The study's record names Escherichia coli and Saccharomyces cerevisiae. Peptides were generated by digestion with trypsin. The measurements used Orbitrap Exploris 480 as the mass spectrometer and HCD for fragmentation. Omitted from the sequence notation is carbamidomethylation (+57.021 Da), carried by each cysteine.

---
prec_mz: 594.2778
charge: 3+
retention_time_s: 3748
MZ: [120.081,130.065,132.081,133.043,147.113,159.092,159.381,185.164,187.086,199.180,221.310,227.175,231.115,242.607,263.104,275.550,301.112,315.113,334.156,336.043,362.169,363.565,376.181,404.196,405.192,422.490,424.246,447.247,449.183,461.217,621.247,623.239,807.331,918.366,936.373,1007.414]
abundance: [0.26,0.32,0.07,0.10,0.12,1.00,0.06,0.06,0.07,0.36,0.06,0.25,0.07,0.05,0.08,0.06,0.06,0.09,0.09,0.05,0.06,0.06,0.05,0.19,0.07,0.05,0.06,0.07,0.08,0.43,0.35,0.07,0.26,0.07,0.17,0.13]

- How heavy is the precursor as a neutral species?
  1779.812 Da [(m/z − 1.00728) × 3].

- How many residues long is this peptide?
  14 amino acid residues.

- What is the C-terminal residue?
  K = lysine.

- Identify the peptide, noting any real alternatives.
  ILVDFWAEWCGPCK (0.99)

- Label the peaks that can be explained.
  120.08 (F immonium); 133.04 (C(cam) immonium); 147.11 (y1); 159.09 (W immonium); 199.18 (a2); 227.18 (b2); 231.12 (y4(2+)); 263.10 (DF internal); 315.11 (CGP internal); 334.16 (FW internal); 362.17 (VDF internal); 404.20 (y3); 405.19 (FWA internal); 449.18 (DFW internal); 461.22 (y4); 621.25 (y5); 807.33 (y6); 918.37 (y7-H2O); 936.37 (y7); 1007.41 (y8)

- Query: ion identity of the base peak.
  Identity of m/z 159.092: W immonium - the immonium ion of tryptophan.

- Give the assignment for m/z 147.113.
  That peak, m/z 147.113, is y1: the last residue (K), charge 1+.